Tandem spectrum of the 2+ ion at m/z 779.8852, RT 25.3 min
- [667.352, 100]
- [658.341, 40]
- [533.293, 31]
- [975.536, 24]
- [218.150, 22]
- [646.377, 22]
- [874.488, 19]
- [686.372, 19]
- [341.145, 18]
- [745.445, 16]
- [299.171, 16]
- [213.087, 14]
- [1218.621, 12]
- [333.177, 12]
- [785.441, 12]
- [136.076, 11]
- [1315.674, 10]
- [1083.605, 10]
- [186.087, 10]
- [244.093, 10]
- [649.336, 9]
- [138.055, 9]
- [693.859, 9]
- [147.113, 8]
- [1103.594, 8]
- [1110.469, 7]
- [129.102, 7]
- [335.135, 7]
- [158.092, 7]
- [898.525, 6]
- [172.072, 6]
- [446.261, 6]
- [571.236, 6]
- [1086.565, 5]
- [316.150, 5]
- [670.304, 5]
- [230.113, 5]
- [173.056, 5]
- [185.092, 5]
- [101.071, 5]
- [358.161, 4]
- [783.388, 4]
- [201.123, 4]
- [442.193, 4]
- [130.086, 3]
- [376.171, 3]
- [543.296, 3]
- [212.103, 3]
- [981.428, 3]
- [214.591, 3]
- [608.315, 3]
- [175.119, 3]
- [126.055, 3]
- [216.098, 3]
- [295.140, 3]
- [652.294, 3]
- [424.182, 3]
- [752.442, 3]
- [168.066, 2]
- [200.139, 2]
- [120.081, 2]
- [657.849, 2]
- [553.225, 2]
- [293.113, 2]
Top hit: GDAPN(+0.98)QTEVISLDAK (prob. 0.95)
Chemical formula: C65H107N17O27
Explained intensity: 57%
Peak annotations:
101.071 imm(Q)
129.102 y1-H2O
130.086 y1-NH3
147.113 y1
173.056 b2
185.092 internal-PN(+0.98)-CO
200.139 y2-H2O
201.123 y2-NH3
212.103 internal-QT-H2O
213.087 internal-PN(+0.98)
216.098 a3
218.150 y2
230.113 internal-QT
244.093 b3
316.150 y3-NH3
333.177 y3
341.145 b4
442.193 internal-PN(+0.98)QT
446.261 y4
533.293 y5
543.296 y10-H2O++
571.236 internal-PN(+0.98)QTE
646.377 y6
649.336 y12-H2O++
658.341 y12++
670.304 internal-PN(+0.98)QTEV
693.859 y13++
745.445 y7
874.488 y8
975.536 y9
1086.565 y10-NH3
1103.594 y10
1218.621 y11
1315.674 y12

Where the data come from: This one is from Legionella pneumophila. The peptides come from proteins digested with trypsin. For these measurements the instrument was Q Exactive and fragmentation was done by HCD.